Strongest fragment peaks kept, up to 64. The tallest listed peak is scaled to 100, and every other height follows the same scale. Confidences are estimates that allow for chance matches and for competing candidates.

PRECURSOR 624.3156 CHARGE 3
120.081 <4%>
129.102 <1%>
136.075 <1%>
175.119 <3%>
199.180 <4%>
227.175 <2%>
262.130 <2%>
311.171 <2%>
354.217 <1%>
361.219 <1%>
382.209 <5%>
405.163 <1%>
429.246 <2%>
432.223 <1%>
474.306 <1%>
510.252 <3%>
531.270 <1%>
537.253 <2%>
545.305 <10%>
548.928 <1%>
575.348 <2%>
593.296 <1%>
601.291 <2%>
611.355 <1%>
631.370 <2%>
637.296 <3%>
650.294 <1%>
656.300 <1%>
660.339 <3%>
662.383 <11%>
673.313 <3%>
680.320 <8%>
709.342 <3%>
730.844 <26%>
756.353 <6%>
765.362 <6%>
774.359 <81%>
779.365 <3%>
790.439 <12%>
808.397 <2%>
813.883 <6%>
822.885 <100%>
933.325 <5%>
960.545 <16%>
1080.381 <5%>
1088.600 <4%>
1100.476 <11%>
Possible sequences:
1. LLPSTSALFVC[Carbamidomethyl]DIQER, carrying a sodium ion in place of a proton (+21.982 Da) at an undetermined site | 90%
Source protein: Isochorismatase-like domain-containing protein (PPAR00522_LOCUS15219, A0A7S0V9V2)
Peak identities:
175.119: y1
432.223: y3
545.305: y4
601.291: y9^2+
680.320: y11^2+
730.844: y12^2+
774.359: y13^2+
822.885: y14^2+
548.928: y14^3+
227.175: b2
765.362: y13-H2O^2+
813.883: y14-H2O^2+
199.180: a2
120.081: imm F

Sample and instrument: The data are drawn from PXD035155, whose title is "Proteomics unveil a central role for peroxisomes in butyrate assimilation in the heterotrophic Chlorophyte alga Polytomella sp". Species: Polytomella sp. SAG 198.80. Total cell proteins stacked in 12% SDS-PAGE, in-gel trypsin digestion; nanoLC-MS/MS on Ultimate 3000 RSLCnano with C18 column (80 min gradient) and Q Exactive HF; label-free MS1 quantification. Recorded for this sample: strain: SAG 198.80; material: cells; medium: HBP medium with butyrate (1 gC/L); time: exponential growth phase. Proteins were subjected to digestion with trypsin. What were the spectra measured on? Q Exactive HF.